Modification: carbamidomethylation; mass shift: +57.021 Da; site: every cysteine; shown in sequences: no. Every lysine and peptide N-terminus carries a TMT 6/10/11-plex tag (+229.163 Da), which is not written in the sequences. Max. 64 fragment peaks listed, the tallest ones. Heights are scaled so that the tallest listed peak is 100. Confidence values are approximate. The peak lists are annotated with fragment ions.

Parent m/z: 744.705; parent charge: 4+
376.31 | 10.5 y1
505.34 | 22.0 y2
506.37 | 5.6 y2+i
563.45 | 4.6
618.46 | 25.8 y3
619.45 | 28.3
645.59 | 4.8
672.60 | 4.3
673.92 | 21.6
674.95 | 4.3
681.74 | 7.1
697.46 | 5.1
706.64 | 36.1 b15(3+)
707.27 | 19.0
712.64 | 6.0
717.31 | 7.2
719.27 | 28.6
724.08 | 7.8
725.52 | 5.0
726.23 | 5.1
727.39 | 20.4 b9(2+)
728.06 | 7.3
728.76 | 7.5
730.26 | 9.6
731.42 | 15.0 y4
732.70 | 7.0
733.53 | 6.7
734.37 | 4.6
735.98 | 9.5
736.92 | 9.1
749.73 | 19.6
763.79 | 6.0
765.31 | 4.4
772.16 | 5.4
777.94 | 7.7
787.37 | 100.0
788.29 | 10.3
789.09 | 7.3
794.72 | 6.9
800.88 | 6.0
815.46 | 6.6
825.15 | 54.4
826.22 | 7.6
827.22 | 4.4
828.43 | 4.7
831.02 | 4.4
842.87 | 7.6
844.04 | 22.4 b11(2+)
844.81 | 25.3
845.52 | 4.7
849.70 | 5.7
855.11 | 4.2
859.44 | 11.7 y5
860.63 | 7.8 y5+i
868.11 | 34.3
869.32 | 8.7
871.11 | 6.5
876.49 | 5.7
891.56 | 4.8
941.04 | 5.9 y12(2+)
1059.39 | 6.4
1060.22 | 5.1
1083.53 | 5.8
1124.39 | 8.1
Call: NVQQIGILKPHPAYVQLLEK (prob. 99%)
Molecular formula: C130[13C]12H234N31[15N]3O34
Monoisotopic mass: 2974.7940 Da
Share of listed intensity explained: 23%
Bonds covered: 8 of 19
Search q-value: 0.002
From protein: DNA-directed RNA polymerase, mitochondrial (POLRMT, O00411)
Protein's organism: Homo sapiens
Stretches of unproven order: N1-L8, P10-H11, P12-V15

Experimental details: The sample originates from Homo sapiens. Protein cleavage by trypsin. Setup: Orbitrap Fusion, CID. The fragment scans are low resolution (about ±0.5 m/z).